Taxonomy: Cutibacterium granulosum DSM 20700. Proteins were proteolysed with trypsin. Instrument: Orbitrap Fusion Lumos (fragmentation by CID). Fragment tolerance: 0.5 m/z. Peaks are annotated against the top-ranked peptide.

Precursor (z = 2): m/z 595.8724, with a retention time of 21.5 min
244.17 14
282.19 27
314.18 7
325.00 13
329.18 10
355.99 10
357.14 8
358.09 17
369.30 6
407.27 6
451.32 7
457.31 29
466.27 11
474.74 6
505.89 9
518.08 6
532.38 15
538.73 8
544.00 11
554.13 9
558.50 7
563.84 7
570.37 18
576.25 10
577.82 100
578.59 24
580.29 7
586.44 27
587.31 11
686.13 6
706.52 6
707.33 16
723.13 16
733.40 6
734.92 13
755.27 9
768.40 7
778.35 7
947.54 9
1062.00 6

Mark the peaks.
y2 (244.17), y4 (457.31), y5 (570.37), y6 (707.33), y7 (778.35), b9 (947.54), b3-H2O (282.19), b5-H2O (466.27), a7 (706.52)

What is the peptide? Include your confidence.
VTVLAHLGRPK (prob. 0.99)

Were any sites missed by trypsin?
Zero missed sites.

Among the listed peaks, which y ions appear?
y2, y4, y5, y6 and y7.

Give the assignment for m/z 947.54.
m/z 947.54 is assigned as b9, that is, the first 9 residues (VTVLAHLGR), charge 1+.

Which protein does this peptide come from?
Phosphoglycerate kinase (pgk, U1F9C7), residues 53 to 63.